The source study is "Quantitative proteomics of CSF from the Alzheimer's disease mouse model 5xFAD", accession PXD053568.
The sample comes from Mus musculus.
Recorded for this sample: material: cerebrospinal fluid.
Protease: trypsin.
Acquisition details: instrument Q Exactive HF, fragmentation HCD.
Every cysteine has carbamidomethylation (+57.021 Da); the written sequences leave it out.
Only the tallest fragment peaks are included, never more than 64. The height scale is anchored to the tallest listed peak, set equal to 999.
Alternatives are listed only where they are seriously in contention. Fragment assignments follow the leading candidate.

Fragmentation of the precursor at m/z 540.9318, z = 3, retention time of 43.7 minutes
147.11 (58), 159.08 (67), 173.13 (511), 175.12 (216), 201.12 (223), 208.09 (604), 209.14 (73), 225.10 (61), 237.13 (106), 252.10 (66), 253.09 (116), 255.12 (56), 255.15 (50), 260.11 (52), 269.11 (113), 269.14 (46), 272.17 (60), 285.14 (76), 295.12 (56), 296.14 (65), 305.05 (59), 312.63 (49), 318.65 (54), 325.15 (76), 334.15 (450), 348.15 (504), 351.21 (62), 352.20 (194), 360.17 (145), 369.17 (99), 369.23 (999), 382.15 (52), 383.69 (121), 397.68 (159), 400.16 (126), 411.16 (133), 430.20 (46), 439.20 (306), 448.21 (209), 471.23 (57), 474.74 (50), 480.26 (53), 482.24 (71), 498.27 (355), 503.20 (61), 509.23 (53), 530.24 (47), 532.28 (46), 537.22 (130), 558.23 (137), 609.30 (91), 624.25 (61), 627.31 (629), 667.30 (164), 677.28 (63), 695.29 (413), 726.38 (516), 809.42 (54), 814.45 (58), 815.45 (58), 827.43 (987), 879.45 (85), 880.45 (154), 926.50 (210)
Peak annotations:
175.12  y(1) +R
272.17  y(2) +P
369.23  y(3) +P
498.27  y(4) +E
627.31  y(5) +E
726.38  y(6) +V
827.43  y(7) +T
926.50  y(8) +V
532.28  y(9)²⁺ +H
159.08  b(2) +AS
296.14  b(3) +H
411.16  b(4) +D
558.23  b(5) +F
695.29  b(6) +H
348.15  b(6)²⁺
397.68  b(7)²⁺ +V
448.21  b(8)²⁺ +T
255.15  y(2)-NH3
351.21  y(3)-H2O
352.20  y(3)-NH3
480.26  y(4)-H2O
609.30  y(5)-H2O
809.42  y(7)-H2O
677.28  b(6)-H2O
439.20  b(8)-H2O²⁺
530.24  a(5)
667.30  a(6)
173.13  int VT-CO
201.12  int VT
209.14  int HV-CO
225.10  int SH
237.13  int HV
253.09  int HD
285.14  int FH
400.16  int HDF
537.22  int HDFH
First choice: ASHDFHVTVEEPPR
Confidence in the match: 99%
Formula: C71H105N21O23
Calculated mass: 1619.7692 Da
Precursor mass error: +2.7 ppm
Protein's organism: Mus musculus
Neutral mass: 1619.774 Da
Residues the ladder does not order: A1-S2